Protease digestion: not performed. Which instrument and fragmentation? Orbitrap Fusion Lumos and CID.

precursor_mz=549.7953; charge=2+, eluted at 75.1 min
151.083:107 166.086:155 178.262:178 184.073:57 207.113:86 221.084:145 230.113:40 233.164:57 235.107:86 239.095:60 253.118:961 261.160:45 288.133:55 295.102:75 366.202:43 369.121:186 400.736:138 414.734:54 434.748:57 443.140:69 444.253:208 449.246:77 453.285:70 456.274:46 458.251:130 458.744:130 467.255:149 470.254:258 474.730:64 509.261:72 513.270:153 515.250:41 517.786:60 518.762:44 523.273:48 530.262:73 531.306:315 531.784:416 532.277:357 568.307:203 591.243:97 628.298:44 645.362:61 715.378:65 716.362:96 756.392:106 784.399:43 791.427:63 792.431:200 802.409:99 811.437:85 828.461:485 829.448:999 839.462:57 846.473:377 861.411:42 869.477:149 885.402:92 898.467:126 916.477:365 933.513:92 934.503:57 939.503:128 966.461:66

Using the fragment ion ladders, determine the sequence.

The neutral mass calculated from the precursor m/z 549.7953 and charge 2+ is 1097.576 Da.

Starting from water plus a proton (19.018), the y series reads from the C-terminus:
y1 166.086: +147.068 = F
y2 253.118: +87.032 = S
y3 366.202: +113.084 = L/I
y4 513.270: +147.068 = F
y5 628.298: +115.028 = D
y6 756.392: +128.094 = K
y7 869.477: +113.085 = L/I
From the end of the y ladder to the whole peptide (MH+): 229.11 = maybe Q + T; order not shown

b ladder, read from the N-terminal end, beginning with a proton (1.007):
b2 230.113: +229.106 = maybe Q + T; order not shown
b ion 846.473: +616.360 = an unassigned stretch
The whole peptide (MH+ - H2O) lies 234.10 above the last b ion, matching maybe A + Y, or F + S, or H + P; order not shown

Together the steps give <gap 229.106>LKDFLSF, with each open stretch written as its mass. L = Leu or Ile.

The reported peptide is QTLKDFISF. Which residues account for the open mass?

QT weighs 229.106, for the gap of 229.106.
Its calculated mass is 1097.576 Da, and the precursor gives 1097.576.

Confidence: very high, 99%
Annotated peaks: 166.086 is y1 | 253.118 is y2 | 366.202 is y3 | 513.270 is y4 | 628.298 is y5 | 756.392 is y6 | 869.477 is y7 | 230.113 is b2 | 846.473 is b7 | 467.255 is b8++ | 235.107 is y2-H2O | 453.285 is b4-H2O | 568.307 is b5-H2O | 715.378 is b6-H2O | 716.362 is b6-NH3 | 828.461 is b7-H2O | 829.448 is b7-NH3 | 414.734 is b7-H2O++ | 916.477 is b8-NH3 | 458.251 is b8-H2O++ | 458.744 is b8-NH3++ | 233.164 is internal-FI-CO | 261.160 is internal-FI